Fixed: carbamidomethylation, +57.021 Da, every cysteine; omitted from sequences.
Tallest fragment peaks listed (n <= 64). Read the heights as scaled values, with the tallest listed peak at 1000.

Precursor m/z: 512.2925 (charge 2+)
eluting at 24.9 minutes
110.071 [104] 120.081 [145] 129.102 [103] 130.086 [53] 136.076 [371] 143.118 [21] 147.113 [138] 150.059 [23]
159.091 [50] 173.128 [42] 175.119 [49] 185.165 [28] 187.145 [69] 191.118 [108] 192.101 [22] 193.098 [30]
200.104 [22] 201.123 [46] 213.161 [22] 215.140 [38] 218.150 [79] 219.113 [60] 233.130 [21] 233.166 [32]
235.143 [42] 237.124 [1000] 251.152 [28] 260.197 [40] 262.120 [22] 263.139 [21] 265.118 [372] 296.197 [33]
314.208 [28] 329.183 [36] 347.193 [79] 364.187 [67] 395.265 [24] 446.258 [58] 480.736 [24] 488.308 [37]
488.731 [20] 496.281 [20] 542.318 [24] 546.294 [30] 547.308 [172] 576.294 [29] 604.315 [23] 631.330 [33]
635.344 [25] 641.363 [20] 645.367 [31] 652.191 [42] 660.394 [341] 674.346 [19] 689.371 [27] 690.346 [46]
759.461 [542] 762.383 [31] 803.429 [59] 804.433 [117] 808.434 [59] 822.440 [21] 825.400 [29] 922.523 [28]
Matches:
  TYVLTVEAK (prob. 99%)
Modified residues: none
Calculated monoisotopic mass: 1022.5648 Da
Error: +5.5 ppm
Share of listed intensity explained: 70%
Backbone bonds with an ion: 8 of 8
Observed mass: 1022.570 Da
Order not fixed by the main ion series: none
Matched peaks: 237.12 a2, 759.46 y7, 265.12 b2, 136.08 imm(Y), 660.39 y6, 547.31 y5, 147.11 y1, 129.10 y1-H2O, 347.19 y3, 218.15 y2, 187.15 internal LT-CO, 364.19 b3, 446.26 y4, 130.09 y1-NH3, 201.12 y2-NH3, 235.14 internal YV-CO, 215.14 internal LT, 329.18 y3-H2O, 296.20 internal VLT-H2O, 922.52 y8, 185.17 internal VL-CO, 314.21 internal VLT, 213.16 internal VL, 263.14 internal YV

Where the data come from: Taxonomy: Scophthalmus maximus. Recorded for this sample: material: liver lipid droplets; time: 48 hours post-injection; treatment: PBS injection (control). Proteins were digested with trypsin. For these measurements the instrument was Q Exactive HF and fragmentation was done by HCD.